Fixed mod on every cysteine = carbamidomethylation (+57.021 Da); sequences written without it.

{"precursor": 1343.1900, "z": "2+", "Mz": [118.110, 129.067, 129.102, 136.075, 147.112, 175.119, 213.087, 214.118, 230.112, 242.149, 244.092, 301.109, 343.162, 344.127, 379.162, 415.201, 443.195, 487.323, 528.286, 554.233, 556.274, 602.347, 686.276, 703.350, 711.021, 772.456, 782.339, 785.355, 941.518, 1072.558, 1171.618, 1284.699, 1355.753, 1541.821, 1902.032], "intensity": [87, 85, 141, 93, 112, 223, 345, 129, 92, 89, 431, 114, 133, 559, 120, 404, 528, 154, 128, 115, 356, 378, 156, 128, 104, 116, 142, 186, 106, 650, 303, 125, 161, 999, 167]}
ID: VNEPDMVLFVGEALVGNEAVDQLVK
Match confidence: 99%
Modifications: none
Molecular formula: C119H193N29O39S
Calculated mass: 2684.3731 Da
Matched intensity: 76%
Backbone bonds with an ion: 13 of 24
Annotation: 129.102 is y1-H2O, 147.112 is y1, 213.087 is int. PD, 214.118 is b2, 242.149 is int. QL, 244.092 is int. NE, 343.162 is b3, 344.127 is int. PDM, 443.195 is int. PDMV, 487.323 is y4, 556.274 is int. PDMVL, 602.347 is y5, 686.276 is b6, 703.350 is int. PDMVLF, 772.456 is y7, 785.355 is b7, 1072.558 is y10, 1171.618 is y11, 1284.699 is y12, 1355.753 is y13, 1541.821 is y15

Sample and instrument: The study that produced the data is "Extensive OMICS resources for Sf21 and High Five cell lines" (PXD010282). The study's record names Spodoptera frugiperda and Trichoplusia ni. Sample conditions: strain: Sf21; material: cells; extract: tryptic peptides, high pH reversed-phase prefractionated; method: MaxQuant Andromeda peak list, HCD FTMS. Protease for the digest: trypsin. Fragment m/z values are singly charged equivalents where a charge could be assigned, and as recorded otherwise.